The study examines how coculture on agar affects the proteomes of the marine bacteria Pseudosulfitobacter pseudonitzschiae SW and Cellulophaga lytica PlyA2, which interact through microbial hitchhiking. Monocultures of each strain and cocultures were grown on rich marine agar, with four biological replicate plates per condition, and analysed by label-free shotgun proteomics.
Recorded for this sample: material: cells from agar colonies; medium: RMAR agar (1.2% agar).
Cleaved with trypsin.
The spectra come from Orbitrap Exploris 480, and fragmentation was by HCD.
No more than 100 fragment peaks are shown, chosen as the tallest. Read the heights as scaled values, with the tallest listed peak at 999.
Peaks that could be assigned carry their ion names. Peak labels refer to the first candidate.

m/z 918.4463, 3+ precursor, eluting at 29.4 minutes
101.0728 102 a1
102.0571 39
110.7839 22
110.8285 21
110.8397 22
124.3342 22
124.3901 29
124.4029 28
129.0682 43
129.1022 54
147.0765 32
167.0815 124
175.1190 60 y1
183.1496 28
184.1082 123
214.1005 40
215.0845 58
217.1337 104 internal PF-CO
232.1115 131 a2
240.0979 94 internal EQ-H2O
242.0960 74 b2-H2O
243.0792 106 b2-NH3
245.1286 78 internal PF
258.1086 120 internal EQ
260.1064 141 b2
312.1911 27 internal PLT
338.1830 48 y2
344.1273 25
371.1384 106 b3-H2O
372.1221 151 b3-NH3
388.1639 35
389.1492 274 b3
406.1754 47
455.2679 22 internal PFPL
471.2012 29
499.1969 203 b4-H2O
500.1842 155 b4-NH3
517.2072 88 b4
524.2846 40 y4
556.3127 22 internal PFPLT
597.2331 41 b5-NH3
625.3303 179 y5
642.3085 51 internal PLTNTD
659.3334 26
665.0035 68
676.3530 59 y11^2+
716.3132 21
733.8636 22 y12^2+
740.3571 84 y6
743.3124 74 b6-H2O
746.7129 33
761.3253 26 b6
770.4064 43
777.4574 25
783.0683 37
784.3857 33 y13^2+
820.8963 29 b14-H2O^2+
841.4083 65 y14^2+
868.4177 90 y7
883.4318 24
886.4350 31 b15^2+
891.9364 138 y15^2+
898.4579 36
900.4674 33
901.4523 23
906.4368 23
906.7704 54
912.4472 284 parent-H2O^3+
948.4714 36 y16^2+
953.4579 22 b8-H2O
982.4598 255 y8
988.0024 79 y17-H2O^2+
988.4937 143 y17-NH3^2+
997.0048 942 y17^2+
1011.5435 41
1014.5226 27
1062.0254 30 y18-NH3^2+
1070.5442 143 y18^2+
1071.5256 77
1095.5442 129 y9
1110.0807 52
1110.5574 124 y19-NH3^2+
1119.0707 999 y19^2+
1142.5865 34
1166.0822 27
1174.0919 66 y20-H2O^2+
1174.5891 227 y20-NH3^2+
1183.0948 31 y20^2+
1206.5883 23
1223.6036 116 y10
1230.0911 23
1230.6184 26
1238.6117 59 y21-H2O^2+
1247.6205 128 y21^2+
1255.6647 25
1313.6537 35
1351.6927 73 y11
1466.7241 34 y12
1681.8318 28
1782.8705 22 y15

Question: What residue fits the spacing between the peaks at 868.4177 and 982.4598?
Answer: A residue mass of 114.0429, that of asparagine (N), matches the observed gap of 114.0421.

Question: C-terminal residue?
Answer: R (arginine).

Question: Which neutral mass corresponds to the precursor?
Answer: It is 2752.317 Da, since (m/z − 1.00728) × 3 gives that value.

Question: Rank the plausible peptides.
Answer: QMEQPFPLTNTDKQINQDTSVYR [firm]